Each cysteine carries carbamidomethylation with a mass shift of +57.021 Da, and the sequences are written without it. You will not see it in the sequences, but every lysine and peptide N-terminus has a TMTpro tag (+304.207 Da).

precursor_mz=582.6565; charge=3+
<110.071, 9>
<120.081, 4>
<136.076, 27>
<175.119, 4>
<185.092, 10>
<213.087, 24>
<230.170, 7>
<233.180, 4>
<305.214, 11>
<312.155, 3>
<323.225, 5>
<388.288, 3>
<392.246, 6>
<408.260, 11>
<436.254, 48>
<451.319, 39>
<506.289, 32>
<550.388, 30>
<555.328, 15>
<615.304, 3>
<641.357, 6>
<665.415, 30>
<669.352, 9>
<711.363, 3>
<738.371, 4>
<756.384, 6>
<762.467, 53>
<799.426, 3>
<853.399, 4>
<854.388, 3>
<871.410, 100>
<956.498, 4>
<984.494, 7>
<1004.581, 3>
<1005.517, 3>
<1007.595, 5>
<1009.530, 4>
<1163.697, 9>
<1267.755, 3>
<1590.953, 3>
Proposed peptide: SNYSDIPDVK
Confidence: 99%
Modifications: only the fixed ones
Chemical formula: C65[13C]14H126N14[15N]4O25
Calculated monoisotopic mass: 1744.9493 Da
Error: -0.9 ppm
Explained intensity: 73%
Cleavages seen: 9 of 9
From protein: RCG37902 (Lrrc8b, A6K5Q4)
Location: 354-363
Taxon: Rattus norvegicus
Precursor neutral mass: 1744.948 Da
Residues the ladder does not order: none
Peak annotations:
136.08,immonium Y
185.09,internal PD-CO
213.09,internal PD
305.21,whole tag
312.16,internal PDV
392.25,b1
451.32,y1
506.29,b2
550.39,y2
641.36,a3
665.42,y3
669.35,b3
738.37,b4-H2O
756.38,b4
762.47,y4
853.40,b5-H2O
854.39,b5-NH3
871.41,b5
956.50,a6
984.49,b6

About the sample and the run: Species: Rattus norvegicus. Sample conditions: material: hippocampus; time: aged (70 weeks old at start); tmt mix: ethanol gavage and water gavage rats; fraction: 21. For digestion, trypsin was used. Which instrument? Q Exactive HF.